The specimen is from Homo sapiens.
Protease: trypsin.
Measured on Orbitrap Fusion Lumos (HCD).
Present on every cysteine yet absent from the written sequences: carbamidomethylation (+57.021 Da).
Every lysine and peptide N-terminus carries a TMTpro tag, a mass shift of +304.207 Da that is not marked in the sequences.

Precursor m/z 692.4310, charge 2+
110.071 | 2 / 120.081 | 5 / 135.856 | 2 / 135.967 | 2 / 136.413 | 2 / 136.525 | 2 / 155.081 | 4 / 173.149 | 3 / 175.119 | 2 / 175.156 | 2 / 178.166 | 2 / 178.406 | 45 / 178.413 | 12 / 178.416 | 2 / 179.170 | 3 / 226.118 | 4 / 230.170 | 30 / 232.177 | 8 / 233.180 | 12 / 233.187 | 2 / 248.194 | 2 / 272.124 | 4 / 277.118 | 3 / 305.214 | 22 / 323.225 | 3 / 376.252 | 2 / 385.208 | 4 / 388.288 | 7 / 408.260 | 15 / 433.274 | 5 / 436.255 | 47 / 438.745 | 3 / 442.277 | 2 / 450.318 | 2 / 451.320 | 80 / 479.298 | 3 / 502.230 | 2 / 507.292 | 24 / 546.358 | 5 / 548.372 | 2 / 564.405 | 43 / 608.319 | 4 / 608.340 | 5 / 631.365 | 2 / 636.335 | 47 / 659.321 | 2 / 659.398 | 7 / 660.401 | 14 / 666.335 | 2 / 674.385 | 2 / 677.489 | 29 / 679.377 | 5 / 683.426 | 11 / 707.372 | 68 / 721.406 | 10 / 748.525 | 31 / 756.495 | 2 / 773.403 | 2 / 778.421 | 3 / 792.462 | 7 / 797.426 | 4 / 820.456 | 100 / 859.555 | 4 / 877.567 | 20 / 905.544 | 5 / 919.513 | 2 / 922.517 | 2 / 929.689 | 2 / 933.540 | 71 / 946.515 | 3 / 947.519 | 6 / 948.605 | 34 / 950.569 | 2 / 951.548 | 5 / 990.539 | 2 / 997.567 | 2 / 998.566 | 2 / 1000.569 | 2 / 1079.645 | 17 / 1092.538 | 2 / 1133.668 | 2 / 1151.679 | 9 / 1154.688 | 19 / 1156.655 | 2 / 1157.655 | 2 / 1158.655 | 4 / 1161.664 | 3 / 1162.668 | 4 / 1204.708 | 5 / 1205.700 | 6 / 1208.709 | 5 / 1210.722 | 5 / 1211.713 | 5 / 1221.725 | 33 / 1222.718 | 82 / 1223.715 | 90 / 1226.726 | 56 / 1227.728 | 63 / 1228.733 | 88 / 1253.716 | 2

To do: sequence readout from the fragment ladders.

The neutral mass calculated from the precursor m/z 692.4310 and charge 2+ is 1382.847 Da.

For the y series, read from the C-terminus and start from water plus a proton (19.018):
y1 451.320: +432.302 = K(+304.21)
y2 564.405: +113.085 = L/I
y3 677.489: +113.084 = L/I
y4 748.525: +71.036 = A
y5 877.567: +129.042 = E
y6 948.605: +71.038 = A
Mass difference, last y ion to MH+: 435.25 = M with the terminal +304.21

Reading the b ions from the N-terminus, with a proton (1.007) as the start:
b1 436.255: +435.248 = M with the terminal +304.21
b2 507.292: +71.037 = A
b3 636.335: +129.043 = E
b4 707.372: +71.037 = A
b5 820.456: +113.084 = L/I
b6 933.540: +113.084 = L/I
Subtracting water and the last b ion from MH+: 432.30 = K(+304.21)

We match the spectrum to MAEALIK, calculated mass 1382.845 Da. The masses do not tell L from I, so that choice is not read from the ladders.

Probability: 98%
Ion assignments:
mz,ion
451.320,y1
564.405,y2
677.489,y3
748.525,y4
877.567,y5
948.605,y6
436.255,b1
507.292,b2
636.335,b3
707.372,b4
820.456,b5
933.540,b6
859.555,y5-H2O
408.260,a1
479.298,a2
608.340,a3
679.377,a4
792.462,a5
905.544,a6
683.426,prec-H2O^2
272.124,internal AEA
385.208,internal AEAL
305.214,tag ion